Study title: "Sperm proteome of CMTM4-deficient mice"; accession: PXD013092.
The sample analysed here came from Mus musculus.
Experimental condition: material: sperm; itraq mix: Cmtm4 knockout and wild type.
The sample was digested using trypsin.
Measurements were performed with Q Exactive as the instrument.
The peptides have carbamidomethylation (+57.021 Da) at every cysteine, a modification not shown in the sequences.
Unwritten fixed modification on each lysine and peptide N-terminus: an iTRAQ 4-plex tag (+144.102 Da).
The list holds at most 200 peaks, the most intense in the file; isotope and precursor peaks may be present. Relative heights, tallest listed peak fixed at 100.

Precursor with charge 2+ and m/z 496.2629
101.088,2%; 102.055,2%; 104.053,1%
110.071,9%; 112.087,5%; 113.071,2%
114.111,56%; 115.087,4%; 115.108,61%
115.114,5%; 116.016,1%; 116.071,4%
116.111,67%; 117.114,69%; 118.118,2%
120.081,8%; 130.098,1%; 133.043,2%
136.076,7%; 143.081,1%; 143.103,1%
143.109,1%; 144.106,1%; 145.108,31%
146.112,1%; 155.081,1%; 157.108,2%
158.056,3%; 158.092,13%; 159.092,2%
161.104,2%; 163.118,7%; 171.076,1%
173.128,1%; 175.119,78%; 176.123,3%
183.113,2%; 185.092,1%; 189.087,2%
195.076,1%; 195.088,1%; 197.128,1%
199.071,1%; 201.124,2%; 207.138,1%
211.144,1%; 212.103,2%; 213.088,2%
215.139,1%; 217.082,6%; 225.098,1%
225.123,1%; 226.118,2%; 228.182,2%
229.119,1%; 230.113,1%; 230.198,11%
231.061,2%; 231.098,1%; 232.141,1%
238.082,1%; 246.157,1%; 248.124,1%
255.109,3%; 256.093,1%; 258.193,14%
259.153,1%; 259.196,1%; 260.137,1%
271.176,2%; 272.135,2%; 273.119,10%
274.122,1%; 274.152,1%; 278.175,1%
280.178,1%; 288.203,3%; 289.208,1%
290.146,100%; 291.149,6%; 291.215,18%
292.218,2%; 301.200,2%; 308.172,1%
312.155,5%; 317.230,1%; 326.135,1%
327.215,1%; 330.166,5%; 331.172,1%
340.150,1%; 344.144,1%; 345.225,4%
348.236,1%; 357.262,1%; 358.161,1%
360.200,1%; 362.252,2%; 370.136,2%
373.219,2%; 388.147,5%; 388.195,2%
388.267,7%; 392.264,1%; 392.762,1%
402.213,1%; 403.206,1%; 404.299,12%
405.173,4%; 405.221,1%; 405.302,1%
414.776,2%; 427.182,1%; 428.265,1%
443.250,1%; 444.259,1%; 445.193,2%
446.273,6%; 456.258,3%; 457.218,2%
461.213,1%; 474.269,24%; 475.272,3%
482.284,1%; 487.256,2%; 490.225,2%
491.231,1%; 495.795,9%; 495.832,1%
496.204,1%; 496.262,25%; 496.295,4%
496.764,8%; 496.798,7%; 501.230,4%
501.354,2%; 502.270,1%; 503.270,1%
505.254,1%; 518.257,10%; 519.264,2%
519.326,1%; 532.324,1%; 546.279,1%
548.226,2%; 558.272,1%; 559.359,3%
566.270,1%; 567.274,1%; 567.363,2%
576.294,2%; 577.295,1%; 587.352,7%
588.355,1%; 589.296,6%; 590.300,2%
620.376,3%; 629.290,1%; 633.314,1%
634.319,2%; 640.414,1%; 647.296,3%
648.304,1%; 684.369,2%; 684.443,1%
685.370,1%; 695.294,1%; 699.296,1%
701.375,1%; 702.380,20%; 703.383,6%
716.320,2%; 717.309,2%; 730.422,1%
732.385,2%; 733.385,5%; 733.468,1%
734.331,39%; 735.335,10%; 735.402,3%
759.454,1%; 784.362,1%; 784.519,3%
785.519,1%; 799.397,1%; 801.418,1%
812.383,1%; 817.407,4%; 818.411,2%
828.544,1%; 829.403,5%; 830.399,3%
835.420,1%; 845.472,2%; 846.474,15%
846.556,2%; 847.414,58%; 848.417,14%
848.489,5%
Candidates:
* LSELDDR [50%]
* ISELDDR [50%]
Precursor neutral mass: 990.511 Da
What each peak is for the first candidate:
175.119 y1
290.146 y2
405.173 y3
518.257 y4
647.296 y5
734.331 y6
258.193 b1
345.225 b2
474.269 b3
587.352 b4
702.380 b5
817.407 b6
157.108 y1-H2O
158.092 y1-NH3
272.135 y2-H2O
273.119 y2-NH3
388.147 y3-NH3
501.230 y4-NH3
629.290 y5-H2O
716.320 y6-H2O
717.309 y6-NH3
327.215 b2-H2O
456.258 b3-H2O
684.369 b5-H2O
799.397 b6-H2O
230.198 a1
317.230 a2
446.273 a3
559.359 a4
487.256 p-H2O++
496.262 p++
189.087 SE-CO internal
199.071 SE-H2O internal
201.124 LD-CO internal
217.082 SE internal
229.119 LD internal
231.061 DD internal
312.155 SEL-H2O internal
330.166 SEL internal
340.150 ELD-H2O internal
344.144 LDD internal
358.161 ELD internal
445.193 SELD internal
102.055 imm E
112.087 imm R-NH3
145.108 cleaved tag
114.111 reporter ion
115.108 reporter ion
115.114 reporter ion
116.111 reporter ion
117.114 reporter ion
118.118 reporter ion iso1
146.112 cleaved tag iso1
176.123 y1 iso1
259.196 b1 iso1
274.122 y2-NH3 iso1
291.149 y2 iso1
331.172 SEL internal iso1
475.272 b3 iso1
496.764 p++ iso1
519.264 y4 iso1
588.355 b4 iso1
648.304 y5 iso1
685.370 b5-H2O iso1
703.383 b5 iso1
735.335 y6 iso1
818.411 b6 iso1